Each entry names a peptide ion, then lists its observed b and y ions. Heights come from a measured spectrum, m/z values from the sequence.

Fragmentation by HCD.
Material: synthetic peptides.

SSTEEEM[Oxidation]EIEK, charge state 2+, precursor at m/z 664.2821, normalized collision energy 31
147.113   28 y1; 175.071   21 b2; 276.119   5 b3; 276.155   32 y2; 389.239   20 y3; 405.162   5 b4; 518.282   18 y4; 526.726   2 y8++; 577.250   8 y9++; 665.317   25 y5
794.360   46 y6; 923.403   100 y7; 1052.445   49 y8; 1153.493   22 y9

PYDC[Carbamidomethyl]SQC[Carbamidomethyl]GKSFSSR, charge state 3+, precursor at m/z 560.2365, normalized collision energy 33
175.119   11 y1; 261.123   15 b2; 262.151   5 y2; 349.183   15 y3; 356.193   1 y6++; 376.150   15 b3; 384.704   3 y7++; 464.719   10 y8++; 496.251   19 y4; 528.748   5 y9++
536.181   6 b4; 572.264   23 y10++; 583.283   67 y5; 623.213   4 b5; 652.280   56 y11++; 709.793   100 y12++; 711.378   11 y6; 768.400   35 y7; 791.325   88 y13++; 928.431   33 y8
968.324   1 b8; 1056.489   10 y9; 1143.521   14 y10; 1303.552   2 y11

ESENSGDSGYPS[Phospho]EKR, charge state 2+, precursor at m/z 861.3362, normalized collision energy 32
175.119   66 y1; 217.082   22 b2; 303.214   100 y2; 432.257   26 y3; 547.199   24 b5; 696.308   53 y5; 916.392   21 y7; 1003.424   41 y8; 1026.365   36 b10; 1175.473   25 y10
1262.505   21 y11; 1376.548   23 y12

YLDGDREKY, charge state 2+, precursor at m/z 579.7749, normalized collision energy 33
182.081   5 y1; 277.155   10 b2; 310.176   2 y2; 384.188   3 y6++; 392.182   3 b3; 441.701   7 y7++; 489.238   2 b8++; 498.243   13 y8++; 595.320   9 y4; 710.347   3 y5
720.331   2 b6; 767.368   36 y6; 849.374   2 b7; 882.395   100 y7; 977.469   5 b8; 995.479   24 y8

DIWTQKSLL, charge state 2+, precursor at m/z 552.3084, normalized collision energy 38
132.102   100 y1; 229.118   56 b2; 245.186   38 y2; 415.198   25 b3; 460.313   94 y4; 516.245   19 b4; 588.372   31 y5; 689.419   62 y6; 859.431   38 b7; 875.499   19 y7

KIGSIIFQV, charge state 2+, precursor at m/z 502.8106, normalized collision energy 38
118.086   57 y1; 242.186   10 b2; 246.145   19 y2; 299.208   11 b3; 386.240   12 b4; 393.213   4 y3; 499.324   89 b5; 612.408   100 b6; 759.476   16 b7; 887.535   3 b8

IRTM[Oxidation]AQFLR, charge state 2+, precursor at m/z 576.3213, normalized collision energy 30
175.119   100 y1; 270.192   15 b2; 288.203   9 y2; 359.189   8 b6++; 432.723   8 b7++; 435.271   3 y3; 441.729   2 y7++; 518.276   4 b4; 519.779   3 y8++; 563.330   4 y4
634.367   17 y5; 781.403   8 y6; 864.440   21 b7; 882.450   29 y7; 977.524   21 b8

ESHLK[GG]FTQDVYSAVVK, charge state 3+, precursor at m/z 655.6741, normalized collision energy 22
147.113   17 y1; 354.141   4 b3; 428.719   6 b6++; 467.225   7 b4; 479.243   17 b7++; 503.319   20 y5; 504.772   12 y9++; 543.272   29 b8++; 600.786   35 b9++; 628.830   9 y11++
650.320   100 b10++; 666.382   97 y6; 709.363   14 b5; 749.899   10 y12++; 765.451   27 y7; 806.441   9 y13++; 856.431   12 b6; 860.420   17 b14++; 874.970   6 y14++; 880.477   67 y8
957.479   9 b7; 1008.536   16 y9

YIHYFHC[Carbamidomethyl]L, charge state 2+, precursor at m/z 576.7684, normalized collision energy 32
132.102   4 y1; 277.155   7 b2; 292.133   66 y2; 414.214   56 b3; 429.191   54 y3; 431.206   12 b6++; 438.695   100 y6++; 495.237   13 y7++; 511.221   6 b7++; 576.260   26 y4
724.345   15 b5; 739.323   43 y5; 861.404   12 b6; 876.382   61 y6; 989.466   4 y7

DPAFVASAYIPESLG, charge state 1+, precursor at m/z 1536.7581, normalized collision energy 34
213.087   9 b2; 276.155   3 y3; 284.124   79 b3; 405.198   3 y4; 431.193   92 b4; 502.251   60 y5; 530.261   100 b5; 601.298   85 b6; 615.335   10 y6; 688.330   38 b7
759.367   49 b8; 922.430   46 b9; 1035.515   8 b10

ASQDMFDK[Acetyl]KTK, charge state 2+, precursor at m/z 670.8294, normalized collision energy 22
147.113   35 y1; 248.160   22 y2; 402.162   21 b4; 470.252   12 y7++; 527.766   9 y8++; 533.202   23 b5; 546.361   65 y4; 591.795   100 y9++; 635.311   70 y10++; 795.298   49 b7
808.456   51 y6; 939.497   42 y7; 1054.524   57 y8; 1093.498   24 b9; 1194.546   34 b10

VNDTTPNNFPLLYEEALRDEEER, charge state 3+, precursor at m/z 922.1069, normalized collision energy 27
175.119   1 y1; 214.119   6 b2; 304.162   2 y2; 329.146   9 b3; 430.193   5 b4; 531.241   5 b5; 562.247   1 y4; 719.826   1 y11++; 881.436   12 y14++; 954.971   6 y15++
1011.992   4 y16++; 1069.013   4 y17++; 1117.540   100 y18++; 1168.064   12 y19++; 1218.588   7 y20++; 1276.101   7 y21++

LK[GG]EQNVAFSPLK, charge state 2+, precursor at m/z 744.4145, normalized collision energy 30
147.113   11 y1; 260.197   3 y2; 356.229   19 b2; 357.250   43 y3; 444.282   33 y4; 485.272   17 b3; 566.293   1 b9++; 591.350   17 y5; 613.330   4 b4; 662.387   35 y6
671.362   1 b11++; 687.872   40 y11++; 727.373   5 b5; 761.456   13 y7; 826.442   9 b6; 875.499   23 y8; 897.479   6 b7; 1003.557   30 y9; 1044.547   6 b8; 1131.579   6 b9
1132.600   100 y10; 1341.716   1 b11; 1374.738   2 y11